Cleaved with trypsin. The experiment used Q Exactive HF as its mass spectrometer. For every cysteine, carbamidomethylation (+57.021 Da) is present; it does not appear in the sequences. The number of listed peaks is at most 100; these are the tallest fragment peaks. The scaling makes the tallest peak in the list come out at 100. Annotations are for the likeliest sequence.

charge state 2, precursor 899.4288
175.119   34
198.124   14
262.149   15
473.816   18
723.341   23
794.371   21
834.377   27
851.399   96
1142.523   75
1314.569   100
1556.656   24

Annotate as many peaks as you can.
175.119 y1 | 262.149 y2 | 723.341 y6 | 794.371 y7 | 851.399 y8 | 1142.523 y10 | 1314.569 y12 | 1556.656 y14 | 834.377 y8-NH3

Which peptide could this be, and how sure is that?
1. KLNQGDYQGAANEFSR	very strong

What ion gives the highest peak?
The peak at m/z 1314.569 belongs to y12, i.e. the last 12 residues (GDYQGAANEFSR), charge 1+.

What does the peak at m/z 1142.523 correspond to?
m/z: 1142.523 | Ion: y10 | Description: the last 10 residues (YQGAANEFSR), charge 1+

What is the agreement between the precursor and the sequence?
The error is -0.6 ppm, given a calculated m/z of 899.4294.

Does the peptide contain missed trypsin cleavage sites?
1 altogether: after K1.